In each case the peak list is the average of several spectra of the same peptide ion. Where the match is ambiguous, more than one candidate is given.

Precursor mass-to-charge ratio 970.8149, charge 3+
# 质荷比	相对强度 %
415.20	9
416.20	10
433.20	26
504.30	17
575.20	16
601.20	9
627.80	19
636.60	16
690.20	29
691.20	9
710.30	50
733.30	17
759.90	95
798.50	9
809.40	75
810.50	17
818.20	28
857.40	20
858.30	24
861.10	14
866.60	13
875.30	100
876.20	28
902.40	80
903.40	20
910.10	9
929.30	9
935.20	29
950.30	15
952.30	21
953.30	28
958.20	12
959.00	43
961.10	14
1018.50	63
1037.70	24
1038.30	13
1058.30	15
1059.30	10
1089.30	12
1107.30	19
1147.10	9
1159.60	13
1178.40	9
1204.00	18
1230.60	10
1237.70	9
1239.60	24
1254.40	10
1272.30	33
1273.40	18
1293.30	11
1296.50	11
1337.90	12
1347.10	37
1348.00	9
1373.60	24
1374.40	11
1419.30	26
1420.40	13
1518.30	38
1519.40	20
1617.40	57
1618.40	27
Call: Q[Gln->pyro-Glu]VHASINPVETLFVVDAMTGQDAANTAK (almost certain, 99%)
PTMs: cyclisation to pyroglutamate on Q1; Chemical formula: C126H200N34O43S; Monoisotopic mass: 2909.4229 Da; Intensity explained: 71%; Organism: Escherichia coli
Annotated peaks:
m/z 433.20: y(4)
m/z 575.20: y(6)
m/z 636.60: b(12)++
m/z 690.20: y(7)
m/z 691.20: y(7) 13C
m/z 710.30: b(13)++
m/z 733.30: b(7)
m/z 759.90: b(14)++
m/z 809.40: b(15)++
m/z 818.20: y(8)
m/z 866.60: b(16)++
m/z 875.30: y(9)
m/z 902.40: b(17)++
m/z 929.30: b(9)
m/z 958.20: y(10)-H2O
m/z 1018.50: b(19)++
m/z 1058.30: b(10)
m/z 1059.30: b(10) 13C
m/z 1089.30: y(21)++ or y(11)-H2O
m/z 1107.30: y(11)
m/z 1178.40: y(12)
m/z 1204.00: b(23)++
m/z 1239.60: b(24)++
m/z 1254.40: b(12)-H2O
m/z 1272.30: b(12)
m/z 1273.40: b(12) 13C
m/z 1293.30: y(13)
m/z 1296.50: b(25)++
m/z 1337.90: b(26)-H2O++
m/z 1347.10: b(26)++
m/z 1373.60: b(27)-H2O++
m/z 1419.30: b(13)
m/z 1420.40: b(13) 13C
m/z 1518.30: b(14)
m/z 1519.40: b(14) 13C
m/z 1617.40: b(15)
m/z 1618.40: b(15) 13C

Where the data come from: The origin of the sample is Escherichia coli. Dissociation method: CID. Fragment tolerance: 0.5 m/z.